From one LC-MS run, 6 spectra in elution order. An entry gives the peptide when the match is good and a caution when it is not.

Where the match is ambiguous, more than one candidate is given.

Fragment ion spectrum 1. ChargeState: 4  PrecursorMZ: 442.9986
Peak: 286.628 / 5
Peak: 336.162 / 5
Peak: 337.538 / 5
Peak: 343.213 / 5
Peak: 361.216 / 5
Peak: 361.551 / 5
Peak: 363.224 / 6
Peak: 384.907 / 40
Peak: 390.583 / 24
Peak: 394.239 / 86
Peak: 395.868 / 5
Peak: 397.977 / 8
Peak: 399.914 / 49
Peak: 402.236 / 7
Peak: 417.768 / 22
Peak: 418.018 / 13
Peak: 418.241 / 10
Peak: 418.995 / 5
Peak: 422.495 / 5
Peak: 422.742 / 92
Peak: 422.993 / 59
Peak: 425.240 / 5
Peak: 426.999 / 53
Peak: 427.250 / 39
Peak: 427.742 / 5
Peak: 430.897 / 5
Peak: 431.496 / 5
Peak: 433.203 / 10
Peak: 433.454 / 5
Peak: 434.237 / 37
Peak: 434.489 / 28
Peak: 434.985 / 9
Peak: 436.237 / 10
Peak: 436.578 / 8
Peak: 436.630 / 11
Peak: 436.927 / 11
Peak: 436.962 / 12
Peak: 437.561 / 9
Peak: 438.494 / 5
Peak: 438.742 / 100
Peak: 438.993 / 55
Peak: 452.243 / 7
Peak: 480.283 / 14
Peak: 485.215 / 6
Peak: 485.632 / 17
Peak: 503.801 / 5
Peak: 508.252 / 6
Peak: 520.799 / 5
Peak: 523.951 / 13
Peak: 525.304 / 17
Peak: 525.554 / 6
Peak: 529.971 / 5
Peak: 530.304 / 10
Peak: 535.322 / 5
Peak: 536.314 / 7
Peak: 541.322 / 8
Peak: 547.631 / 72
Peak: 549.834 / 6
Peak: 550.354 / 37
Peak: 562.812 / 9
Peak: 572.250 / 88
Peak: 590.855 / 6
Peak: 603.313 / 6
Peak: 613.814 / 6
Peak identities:
286.628,y4++
336.162,y5++
343.213,b9+++
399.914,b11+++
426.999,prec-CH4SO++++
427.250,prec-CH4SO++++ isotope
438.494,prec-H2O++++
438.742,prec-NH3++++
438.993,prec-NH3++++ isotope
452.243,y11+++
485.215,y3+
508.252,y4-CH4SO+
523.951,y13+++
529.971,b14+++
541.322,b10-NH3++
547.631,y14+++
549.834,b10++
572.250,y4+
590.855,b11-NH3++
613.814,y10++
Possible sequences:
- KASKKQIKDAVSRM(ox)Y - 99%
Share of listed intensity explained: 43%
Protein match: Large ribosomal subunit protein uL23c (CHLRE_06g282500v5, A8J239)

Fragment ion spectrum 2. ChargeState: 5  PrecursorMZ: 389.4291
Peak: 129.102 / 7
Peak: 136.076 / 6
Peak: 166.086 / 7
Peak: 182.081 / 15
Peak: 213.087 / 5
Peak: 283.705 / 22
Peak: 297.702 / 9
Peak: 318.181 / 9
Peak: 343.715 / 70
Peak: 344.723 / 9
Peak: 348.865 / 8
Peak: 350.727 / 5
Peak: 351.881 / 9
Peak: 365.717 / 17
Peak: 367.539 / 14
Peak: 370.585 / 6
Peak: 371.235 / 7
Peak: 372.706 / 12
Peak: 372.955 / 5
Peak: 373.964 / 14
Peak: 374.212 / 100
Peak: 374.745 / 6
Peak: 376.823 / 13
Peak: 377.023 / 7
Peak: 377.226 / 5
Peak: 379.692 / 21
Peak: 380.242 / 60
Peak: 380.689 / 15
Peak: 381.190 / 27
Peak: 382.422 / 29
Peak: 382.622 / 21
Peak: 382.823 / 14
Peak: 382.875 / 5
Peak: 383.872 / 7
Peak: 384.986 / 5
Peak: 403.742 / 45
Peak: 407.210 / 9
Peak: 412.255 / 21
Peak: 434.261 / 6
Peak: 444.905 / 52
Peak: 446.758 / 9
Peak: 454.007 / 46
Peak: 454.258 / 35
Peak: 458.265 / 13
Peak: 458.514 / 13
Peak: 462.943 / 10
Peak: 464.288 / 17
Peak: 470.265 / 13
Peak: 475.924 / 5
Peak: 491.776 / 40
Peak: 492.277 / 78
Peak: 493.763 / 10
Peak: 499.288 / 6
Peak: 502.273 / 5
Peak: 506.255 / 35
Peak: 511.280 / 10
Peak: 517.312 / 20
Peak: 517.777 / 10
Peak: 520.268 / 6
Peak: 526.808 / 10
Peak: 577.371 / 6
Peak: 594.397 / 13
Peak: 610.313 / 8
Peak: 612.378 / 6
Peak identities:
129.102,b2++
297.702,b6-NH3++
374.212,y10+++
403.742,b8-NH3++
412.255,b8++
434.261,y4+
444.905,y12+++
446.758,y8++
502.273,y9-H2O++
511.280,y9++
594.397,b6-NH3+
Possible sequences:
- KKIGALPDVEKSKDSKSL - 90%
Share of listed intensity explained: 24%
Protein match: Large ribosomal subunit protein uL4 C-terminal domain-containing protein (CHLRE_09g397697v5, A8J0I0)

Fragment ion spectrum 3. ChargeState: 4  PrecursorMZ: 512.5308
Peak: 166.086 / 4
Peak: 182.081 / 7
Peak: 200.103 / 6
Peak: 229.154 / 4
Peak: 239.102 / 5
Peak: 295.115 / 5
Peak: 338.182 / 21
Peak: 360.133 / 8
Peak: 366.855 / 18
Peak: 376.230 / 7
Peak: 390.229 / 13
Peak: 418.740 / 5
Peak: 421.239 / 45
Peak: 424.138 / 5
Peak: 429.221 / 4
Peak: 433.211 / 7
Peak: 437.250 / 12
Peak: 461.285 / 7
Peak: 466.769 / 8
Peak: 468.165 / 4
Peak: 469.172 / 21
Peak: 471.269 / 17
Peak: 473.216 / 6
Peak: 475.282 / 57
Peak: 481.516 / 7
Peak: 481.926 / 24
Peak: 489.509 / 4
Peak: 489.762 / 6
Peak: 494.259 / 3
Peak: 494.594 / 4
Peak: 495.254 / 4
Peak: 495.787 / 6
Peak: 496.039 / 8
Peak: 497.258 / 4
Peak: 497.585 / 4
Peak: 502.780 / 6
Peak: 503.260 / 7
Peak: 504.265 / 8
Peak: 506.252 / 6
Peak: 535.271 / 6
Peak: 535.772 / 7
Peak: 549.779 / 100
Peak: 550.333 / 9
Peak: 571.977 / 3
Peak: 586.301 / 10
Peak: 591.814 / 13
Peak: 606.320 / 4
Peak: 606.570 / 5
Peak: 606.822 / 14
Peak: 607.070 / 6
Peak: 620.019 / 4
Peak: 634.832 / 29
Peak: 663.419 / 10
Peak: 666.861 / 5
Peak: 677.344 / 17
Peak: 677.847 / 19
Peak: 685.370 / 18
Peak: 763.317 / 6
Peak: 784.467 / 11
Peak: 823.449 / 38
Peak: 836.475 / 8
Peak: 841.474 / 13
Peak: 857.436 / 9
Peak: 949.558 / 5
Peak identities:
366.855,y10+++
390.229,b8++
418.740,b9++
437.250,int PGGKP
466.769,b10-NH3++
475.282,b10++
494.594,y14+++
549.779,y10++
606.320,y11++
634.832,y12++
836.475,b9+
949.558,b10+
Possible sequences:
- GGPRVVNVGIPGPGGKPRM(ox)W - 60%

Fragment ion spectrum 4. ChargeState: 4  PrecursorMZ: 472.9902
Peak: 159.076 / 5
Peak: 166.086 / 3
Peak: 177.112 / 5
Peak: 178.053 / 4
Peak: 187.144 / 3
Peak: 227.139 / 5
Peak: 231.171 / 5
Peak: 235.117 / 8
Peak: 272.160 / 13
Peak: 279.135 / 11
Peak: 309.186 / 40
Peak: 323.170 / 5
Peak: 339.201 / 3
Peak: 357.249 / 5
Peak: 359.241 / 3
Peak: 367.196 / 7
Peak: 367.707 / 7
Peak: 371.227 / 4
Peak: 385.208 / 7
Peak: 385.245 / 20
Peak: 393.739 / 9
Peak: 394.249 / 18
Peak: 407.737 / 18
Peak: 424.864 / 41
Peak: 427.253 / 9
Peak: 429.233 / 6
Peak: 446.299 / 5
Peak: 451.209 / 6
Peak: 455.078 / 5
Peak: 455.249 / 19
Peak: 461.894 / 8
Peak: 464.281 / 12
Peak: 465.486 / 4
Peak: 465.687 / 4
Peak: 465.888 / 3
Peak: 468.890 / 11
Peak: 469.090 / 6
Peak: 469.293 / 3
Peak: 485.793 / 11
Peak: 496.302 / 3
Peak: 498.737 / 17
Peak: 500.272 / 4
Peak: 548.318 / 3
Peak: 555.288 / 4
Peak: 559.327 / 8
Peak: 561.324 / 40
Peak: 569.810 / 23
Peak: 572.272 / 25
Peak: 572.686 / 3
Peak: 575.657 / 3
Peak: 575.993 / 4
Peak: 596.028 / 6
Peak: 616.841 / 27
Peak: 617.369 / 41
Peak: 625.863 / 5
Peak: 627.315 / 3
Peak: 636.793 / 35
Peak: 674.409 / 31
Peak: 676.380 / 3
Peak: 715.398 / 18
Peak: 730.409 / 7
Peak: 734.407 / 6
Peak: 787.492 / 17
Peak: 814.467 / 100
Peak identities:
279.135,y2+
309.186,y5++
424.864,b11+++
498.737,b9++
572.272,b10++
617.369,y5+
636.793,b11++
Possible sequences:
- M(ox)HRQLGAADFEPLKPY - 90%
Share of listed intensity explained: 26%
Protein match: Coatomer subunit alpha (CHLRE_13g565850v5, A0A2K3CZA0)

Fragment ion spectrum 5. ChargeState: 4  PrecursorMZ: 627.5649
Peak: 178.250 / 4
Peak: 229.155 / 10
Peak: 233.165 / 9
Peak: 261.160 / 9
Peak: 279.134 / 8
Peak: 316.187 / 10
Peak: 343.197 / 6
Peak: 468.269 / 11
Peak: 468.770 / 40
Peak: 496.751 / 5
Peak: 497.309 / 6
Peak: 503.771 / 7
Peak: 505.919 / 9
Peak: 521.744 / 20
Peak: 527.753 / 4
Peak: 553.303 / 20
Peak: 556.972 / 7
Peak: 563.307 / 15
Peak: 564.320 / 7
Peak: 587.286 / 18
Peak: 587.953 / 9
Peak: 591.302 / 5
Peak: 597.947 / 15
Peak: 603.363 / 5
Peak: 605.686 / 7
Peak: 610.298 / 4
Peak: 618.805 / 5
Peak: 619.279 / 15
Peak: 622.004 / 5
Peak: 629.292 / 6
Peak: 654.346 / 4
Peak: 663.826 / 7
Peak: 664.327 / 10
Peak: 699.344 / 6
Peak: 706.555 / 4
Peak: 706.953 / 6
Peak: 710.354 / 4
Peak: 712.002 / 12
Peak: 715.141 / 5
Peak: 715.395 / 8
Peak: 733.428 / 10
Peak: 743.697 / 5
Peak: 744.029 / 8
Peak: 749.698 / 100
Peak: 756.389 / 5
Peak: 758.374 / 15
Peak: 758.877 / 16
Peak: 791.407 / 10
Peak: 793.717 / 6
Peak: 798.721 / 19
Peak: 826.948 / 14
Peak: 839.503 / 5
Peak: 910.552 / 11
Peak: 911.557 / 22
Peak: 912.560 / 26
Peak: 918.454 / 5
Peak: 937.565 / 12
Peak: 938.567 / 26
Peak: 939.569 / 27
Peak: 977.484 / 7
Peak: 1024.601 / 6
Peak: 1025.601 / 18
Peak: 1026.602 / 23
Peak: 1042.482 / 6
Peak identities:
591.302,b11++
663.826,y12++
664.327,y12++ isotope
699.344,y13++
791.407,y15++
793.717,y22+++
Possible sequences:
- KIDDHM(ox)GIAIAGLTGDGRSLC(cam)KY - 60%

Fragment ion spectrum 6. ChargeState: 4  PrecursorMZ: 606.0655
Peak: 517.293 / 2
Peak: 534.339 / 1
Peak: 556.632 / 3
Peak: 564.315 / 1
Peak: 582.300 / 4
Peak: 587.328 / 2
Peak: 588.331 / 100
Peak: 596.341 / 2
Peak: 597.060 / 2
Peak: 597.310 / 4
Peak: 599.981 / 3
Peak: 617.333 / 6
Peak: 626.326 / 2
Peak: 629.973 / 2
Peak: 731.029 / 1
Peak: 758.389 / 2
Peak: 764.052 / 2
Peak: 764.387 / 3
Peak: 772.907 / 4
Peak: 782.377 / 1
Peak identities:
534.339,y4+
629.973,b20+++
731.029,b22+++
764.052,b23+++
764.387,b23+++ isotope
Possible sequences:
- KSSDLEVGVVRAGSEGGDGSFRVL - 60%

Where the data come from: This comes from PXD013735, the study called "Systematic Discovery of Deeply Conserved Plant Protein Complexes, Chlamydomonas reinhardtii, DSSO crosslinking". The sample analysed here came from Chlamydomonas reinhardtii. Co-fractionation and crosslinking mass spectrometry to discover conserved protein complexes in Chlamydomonas reinhardtii. A native cell extract was separated by size exclusion chromatography. Each fraction was crosslinked with DSSO and digested with trypsin or chymotrypsin, and each digest was run twice. Sample conditions: run type: fraction series; strain: UTEX 90; material: whole-cell native extract; treatment: DSSO crosslinking (0.5 mM, 1 hour); extract: size exclusion chromatography fraction of native extract; fraction: SEC fraction 15. The protease here was chymotrypsin. Run on Orbitrap Fusion Lumos, fragmented with CID.